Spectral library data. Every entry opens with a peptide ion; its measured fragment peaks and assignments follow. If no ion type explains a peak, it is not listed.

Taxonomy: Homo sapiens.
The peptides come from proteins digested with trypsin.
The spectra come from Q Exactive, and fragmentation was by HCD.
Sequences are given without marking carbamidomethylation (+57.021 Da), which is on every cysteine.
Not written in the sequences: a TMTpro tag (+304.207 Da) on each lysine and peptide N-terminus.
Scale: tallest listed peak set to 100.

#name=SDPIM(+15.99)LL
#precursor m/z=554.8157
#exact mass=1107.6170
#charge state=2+
mass/charge,Intensity [%],label
233.132,24.6,internal-IM(+15.99)-CO
245.186,10.4,y2
261.127,6.1,internal-IM(+15.99)
305.214,7.4,tag ion
358.180,3.3,internal-PIM(+15.99)
392.246,9.7,b1
489.262,7.9,b2-H2O
507.273,100.0,b2
604.326,57.1,b3
689.415,19.8,a4
717.410,46.3,b4
800.453,3.9,b5-CH4SO
864.446,5.6,b5
Estimated confidence: 95%